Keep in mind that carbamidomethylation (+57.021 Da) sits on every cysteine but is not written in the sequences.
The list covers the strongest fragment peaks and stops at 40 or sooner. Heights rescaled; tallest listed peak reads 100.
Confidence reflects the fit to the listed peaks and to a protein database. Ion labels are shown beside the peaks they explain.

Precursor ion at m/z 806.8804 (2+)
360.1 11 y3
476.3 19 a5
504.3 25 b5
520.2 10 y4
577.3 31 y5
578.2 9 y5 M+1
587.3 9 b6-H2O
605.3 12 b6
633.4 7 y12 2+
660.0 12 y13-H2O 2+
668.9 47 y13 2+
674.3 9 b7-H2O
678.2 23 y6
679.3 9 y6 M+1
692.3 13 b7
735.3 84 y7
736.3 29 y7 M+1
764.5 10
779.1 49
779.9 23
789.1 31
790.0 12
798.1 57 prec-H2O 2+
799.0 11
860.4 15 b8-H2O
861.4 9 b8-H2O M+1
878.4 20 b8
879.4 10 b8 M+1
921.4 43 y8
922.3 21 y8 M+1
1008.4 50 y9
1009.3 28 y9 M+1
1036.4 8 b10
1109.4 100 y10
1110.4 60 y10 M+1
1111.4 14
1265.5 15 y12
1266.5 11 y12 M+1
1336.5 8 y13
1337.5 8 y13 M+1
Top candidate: YLAGVTSWGTGCGQR
Confidence: very high
PTMs: only the fixed ones | Calculated mass: 1611.7464 Da | Share of listed intensity explained: 85% | Bond coverage: 10 of 14 | Neutral mass: 1611.746 Da | Peptide ends: one end was not made by the enzyme | Stretches of unproven order: Y1-L2, G4-V5, G13-R15

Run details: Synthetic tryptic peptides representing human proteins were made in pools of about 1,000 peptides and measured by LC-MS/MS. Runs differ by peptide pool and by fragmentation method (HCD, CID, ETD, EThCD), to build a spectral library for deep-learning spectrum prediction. The sample: run type: standard; material: synthetic tryptic peptide pool. For these measurements the instrument was Orbitrap Fusion ETD and fragmentation was done by CID. Fragment m/z values are accurate only to about 0.5. Origin: chemical peptide synthesis.